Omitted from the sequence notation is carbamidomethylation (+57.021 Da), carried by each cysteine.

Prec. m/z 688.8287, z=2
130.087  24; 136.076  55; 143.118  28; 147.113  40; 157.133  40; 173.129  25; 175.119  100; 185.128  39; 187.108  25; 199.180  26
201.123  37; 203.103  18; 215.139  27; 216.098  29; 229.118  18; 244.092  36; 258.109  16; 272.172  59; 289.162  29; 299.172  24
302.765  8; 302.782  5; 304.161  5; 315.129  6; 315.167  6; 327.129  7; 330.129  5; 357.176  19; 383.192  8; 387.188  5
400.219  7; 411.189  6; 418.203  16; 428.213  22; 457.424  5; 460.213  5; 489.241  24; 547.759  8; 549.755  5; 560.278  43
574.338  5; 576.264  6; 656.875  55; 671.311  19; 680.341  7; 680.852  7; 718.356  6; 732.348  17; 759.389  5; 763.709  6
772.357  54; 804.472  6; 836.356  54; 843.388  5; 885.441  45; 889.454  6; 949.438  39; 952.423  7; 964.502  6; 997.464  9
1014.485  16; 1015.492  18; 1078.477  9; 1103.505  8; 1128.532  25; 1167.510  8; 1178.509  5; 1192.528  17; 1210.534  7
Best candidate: LANELM[Oxidation]EAAENR
ID confidence: secure
PTMs: oxidation on M6; Formula: C55H93N17O22S; Monoisotopic mass: 1375.6402 Da; Error: +1.9 ppm; Intensity explained: 48%; Bonds covered: 9 of 11; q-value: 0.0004; Neutral mass: 1375.643 Da; Residues whose order the peaks leave open: L1-A2, M6-E7
Peak labels: 157.13 a2, 175.12 y1, 185.13 b2, 289.16 y2, 299.17 b3, 315.13 internal ANE, 357.18 internal NEL, 400.22 a4, 411.19 b4-NH3, 418.20 y3, 428.21 b4, 489.24 y4, 560.28 y5, 671.31 b6-NH3, 772.36 y7-CH4SO, 836.36 y7, 885.44 y8-CH4SO, 949.44 y8, 1014.49 y9-CH4SO, 1015.49 y9-CH4SO isotope, 1078.48 y9, 1128.53 y10-CH4SO, 1192.53 y10

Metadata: Digested with trypsin. Mass spectrometer: Q Exactive.